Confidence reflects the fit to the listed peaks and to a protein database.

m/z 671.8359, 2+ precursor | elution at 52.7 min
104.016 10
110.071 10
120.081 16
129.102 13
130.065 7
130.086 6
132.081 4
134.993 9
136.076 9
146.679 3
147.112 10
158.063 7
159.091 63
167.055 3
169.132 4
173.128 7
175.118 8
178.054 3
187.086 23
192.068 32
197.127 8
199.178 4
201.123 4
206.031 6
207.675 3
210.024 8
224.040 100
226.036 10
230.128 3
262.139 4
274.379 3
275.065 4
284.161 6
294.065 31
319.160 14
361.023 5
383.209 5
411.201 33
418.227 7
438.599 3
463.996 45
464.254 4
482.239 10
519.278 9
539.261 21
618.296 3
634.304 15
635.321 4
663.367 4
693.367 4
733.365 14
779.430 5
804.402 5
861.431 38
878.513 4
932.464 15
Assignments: 159.09 imm(W), 861.43 y9, 411.20 b3, 539.26 b5, 634.30 y6, 932.46 y10, 319.16 y3, 733.37 y7, 129.10 y1-18, 482.24 b4, 147.11 y1, 519.28 y5, 197.13 a2, 418.23 y4, 130.09 y1-17, 383.21 a3, 804.40 y8, 262.14 y2
Potential peptides: {"[-17.0265]-QLWAGAVDTVGDK": "high, 99%"}
Mods: cyclisation to pyroglutamate on the N-terminus
Molecular formula: C60H91N15O20
Error: +0.6 ppm
Share of listed intensity explained: 41%
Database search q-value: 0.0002
Neutral mass: 1341.657 Da

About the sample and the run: The peptides come from proteins digested with trypsin. MS instrument: Q Exactive HF.